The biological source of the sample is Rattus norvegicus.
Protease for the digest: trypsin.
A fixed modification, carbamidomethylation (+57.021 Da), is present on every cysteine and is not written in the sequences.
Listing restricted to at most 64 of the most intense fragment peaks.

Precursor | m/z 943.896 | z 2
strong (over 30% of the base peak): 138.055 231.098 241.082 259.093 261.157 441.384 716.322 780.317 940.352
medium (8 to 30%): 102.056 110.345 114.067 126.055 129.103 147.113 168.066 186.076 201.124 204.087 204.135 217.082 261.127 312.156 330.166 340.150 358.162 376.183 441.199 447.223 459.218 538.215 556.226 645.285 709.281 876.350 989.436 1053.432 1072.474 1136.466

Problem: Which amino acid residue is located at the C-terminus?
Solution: Lysine (K)

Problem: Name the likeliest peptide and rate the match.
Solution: EEVTDLM(+15.99)LCAGEM(+15.99)DGGK
Probability: 99%

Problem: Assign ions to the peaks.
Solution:
102.056	a(1)
129.103	y(1)-H2O
147.113	y(1)
201.124	int(VT)
204.135	y(2)
217.082	int(TD)
231.098	a(2)
241.082	b(2)-H2O
259.093	b(2)
261.127	int(LM(+15.99))
261.157	y(3)
330.166	a(3)
340.150	b(3)-H2O
358.162	b(3)
376.183	y(4)
441.199	b(4)-H2O
459.218	y(5)-CH4SO
556.226	b(5)-H2O
645.285	y(7)-CH4SO
709.281	y(7)
716.322	y(8)-CH4SO
780.317	y(8)
876.350	y(9)-CH4SO
940.352	y(9)
989.436	y(10)-CH4SO
1053.432	y(10)
1136.466	y(11)-CH4SO

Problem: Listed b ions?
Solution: b2 and b3.

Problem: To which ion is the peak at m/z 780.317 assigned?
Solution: The ion y(8) gives the peak at m/z 780.317; it corresponds to the last 8 residues (AGEMDGGK), charge 1+.

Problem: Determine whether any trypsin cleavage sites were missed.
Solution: Missed sites: 0.